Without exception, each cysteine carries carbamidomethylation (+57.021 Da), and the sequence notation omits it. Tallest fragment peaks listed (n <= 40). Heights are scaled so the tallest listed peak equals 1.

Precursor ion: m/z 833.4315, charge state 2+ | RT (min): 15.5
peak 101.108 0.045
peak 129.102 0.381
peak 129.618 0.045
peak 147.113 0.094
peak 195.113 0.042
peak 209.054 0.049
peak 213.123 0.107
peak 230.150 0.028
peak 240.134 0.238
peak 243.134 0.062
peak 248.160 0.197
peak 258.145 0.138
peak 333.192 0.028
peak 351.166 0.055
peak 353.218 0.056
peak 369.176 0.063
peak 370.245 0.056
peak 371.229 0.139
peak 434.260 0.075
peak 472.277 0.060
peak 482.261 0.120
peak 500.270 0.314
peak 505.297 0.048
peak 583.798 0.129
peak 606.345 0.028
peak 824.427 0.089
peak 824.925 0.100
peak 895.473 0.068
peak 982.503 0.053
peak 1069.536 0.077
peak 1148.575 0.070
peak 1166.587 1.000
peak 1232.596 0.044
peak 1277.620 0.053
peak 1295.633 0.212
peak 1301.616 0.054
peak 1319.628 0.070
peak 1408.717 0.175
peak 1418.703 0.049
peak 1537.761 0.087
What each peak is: y1 147.11 | y2 248.16 | y4 434.26 | y5 505.30 | y6 606.35 | y9 895.47 | y10 982.50 | y11 1069.54 | y12 1166.59 | y12 2+ 583.80 | y13 1295.63 | y14 1408.72 | y15 1537.76 | b2 258.15 | b3 371.23 | b4 500.27 | b12 1232.60 | b13 1319.63 | b14 1418.70 | y1-H2O 129.10 | y12-H2O 1148.58 | y13-H2O 1277.62 | b2-H2O 240.13 | b3-H2O 353.22 | b4-H2O 482.26 | b13-H2O 1301.62 | a1 101.11 | a2 230.15 | a4 472.28 | p-H2O 2+ 824.43 | internal-EI 243.13 | p-H2O 2+ M+1 824.93
Peptide call: KEIEPSSSTTTASVTK
P(correct): 99%
Mods: none
Calculated monoisotopic mass: 1664.8469 Da
Intensity explained: 91%
Backbone bonds with an ion: 13 of 15
Species: Homo sapiens
Observed mass: 1664.848 Da
Order not fixed by the main ion series: S8-T10

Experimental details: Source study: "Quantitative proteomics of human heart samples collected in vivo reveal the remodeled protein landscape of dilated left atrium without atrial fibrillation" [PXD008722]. The sample was prepared from Homo sapiens. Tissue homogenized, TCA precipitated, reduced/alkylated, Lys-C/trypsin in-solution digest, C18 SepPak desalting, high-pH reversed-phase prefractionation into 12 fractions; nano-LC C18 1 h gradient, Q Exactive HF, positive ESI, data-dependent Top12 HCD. Sample details: material: right atrium biopsy; clinical group: mitral valve regurgitation; fraction: 1. Digestion: trypsin. Tandem mass spectra were obtained by HCD.